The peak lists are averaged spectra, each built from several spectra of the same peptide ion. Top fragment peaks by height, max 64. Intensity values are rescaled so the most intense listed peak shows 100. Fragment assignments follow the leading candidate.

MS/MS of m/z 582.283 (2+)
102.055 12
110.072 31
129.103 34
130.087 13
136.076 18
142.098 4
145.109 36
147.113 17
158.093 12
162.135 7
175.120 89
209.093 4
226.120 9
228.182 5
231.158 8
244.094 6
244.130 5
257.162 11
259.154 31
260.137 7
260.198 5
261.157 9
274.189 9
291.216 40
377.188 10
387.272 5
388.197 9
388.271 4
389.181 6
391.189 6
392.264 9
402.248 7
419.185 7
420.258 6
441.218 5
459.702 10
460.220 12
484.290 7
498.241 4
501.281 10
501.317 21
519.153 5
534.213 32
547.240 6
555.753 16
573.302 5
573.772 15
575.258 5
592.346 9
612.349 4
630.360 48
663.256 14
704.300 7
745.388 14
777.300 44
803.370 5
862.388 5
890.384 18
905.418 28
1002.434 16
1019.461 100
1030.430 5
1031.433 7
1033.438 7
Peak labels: 175.120 is y1; 630.360 is y5; 777.300 is b5; 145.109 is intact tag; 534.213 is b3; 259.154 is b1; 905.418 is y7; 501.317 is y4; 890.384 is b6; 573.772 is precursor-NH3(2+); 663.256 is b4; 745.388 is y6; 102.055 is immonium E; 158.093 is y1-NH3; 257.162 is y2-NH3; 274.189 is y2; 231.158 is a1; 419.185 is b2; 484.290 is y4-NH3; 244.094 is int. EN; 391.189 is a2; 387.272 is y3; 862.388 is a6; 519.153 is int. C(cam)DEN; 612.349 is y5-H2O
Proposed sequence: (itraq4)-NC(cam)DENLVR
ID confidence: 99%
Other candidates: nothing close
Calculated mass: 1162.5523 Da
Matched intensity: 50%
Bond coverage: 7 of 7

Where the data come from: The analysed material came from Plasmodium falciparum. Fragmentation by HCD.